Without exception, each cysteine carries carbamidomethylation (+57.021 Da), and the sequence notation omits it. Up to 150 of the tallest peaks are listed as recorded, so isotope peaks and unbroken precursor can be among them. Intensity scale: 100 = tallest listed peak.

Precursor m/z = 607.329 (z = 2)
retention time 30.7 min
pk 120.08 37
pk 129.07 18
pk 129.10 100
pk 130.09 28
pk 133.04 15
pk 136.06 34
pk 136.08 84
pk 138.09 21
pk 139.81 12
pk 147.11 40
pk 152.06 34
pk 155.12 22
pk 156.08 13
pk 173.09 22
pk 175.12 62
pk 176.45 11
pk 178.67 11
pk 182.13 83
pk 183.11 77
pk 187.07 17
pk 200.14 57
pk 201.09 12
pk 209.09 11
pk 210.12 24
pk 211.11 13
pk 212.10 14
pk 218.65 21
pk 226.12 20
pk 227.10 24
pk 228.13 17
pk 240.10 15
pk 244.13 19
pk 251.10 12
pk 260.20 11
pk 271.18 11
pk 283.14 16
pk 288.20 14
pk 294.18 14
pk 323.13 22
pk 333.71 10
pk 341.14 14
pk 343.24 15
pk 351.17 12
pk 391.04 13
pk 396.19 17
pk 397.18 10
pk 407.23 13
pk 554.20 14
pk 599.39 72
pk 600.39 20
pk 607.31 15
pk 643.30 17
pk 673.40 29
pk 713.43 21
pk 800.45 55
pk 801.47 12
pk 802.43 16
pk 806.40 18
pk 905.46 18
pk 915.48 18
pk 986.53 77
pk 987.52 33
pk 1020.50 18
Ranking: {"QVADSNPTLIR": "99%"}
Calculated mass: 1212.6463 Da | Share of listed intensity explained: 25% | Protein match: EGF-like domain-containing protein (PROFUN_07434, A0A2P6NLE1) | Organism: Planoprotostelium fungivorum | Observed mass: 1212.643 Da | Residues whose order the peaks leave open: Q1-V2, A3-S5, P7-L9
Explained peaks:
m/z 175.12: y1
m/z 200.14: a2
m/z 210.12: b2-H2O
m/z 211.11: b2-NH3
m/z 228.13: b2
m/z 271.18: a3
m/z 288.20: y2
m/z 396.19: b4-H2O
m/z 397.18: b4-NH3
m/z 599.39: y5
m/z 600.39: y5 isotope
m/z 713.43: y6
m/z 986.53: y9

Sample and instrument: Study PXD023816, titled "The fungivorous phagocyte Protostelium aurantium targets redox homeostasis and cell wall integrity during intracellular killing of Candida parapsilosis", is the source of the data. Organisms in this study: Lodderomyces parapsilosis and Planoprotostelium fungivorum. The study examines how the fungivorous amoeba Protostelium aurantium kills the pathogenic yeast Candida parapsilosis. Intracellular vesicles (cytoplasmic granules) of amoebae fed on C. parapsilosis were isolated, acid-extracted and analysed by proteomics to identify fungolytic vesicular proteins. Protease used: trypsin. Run on Q Exactive HF.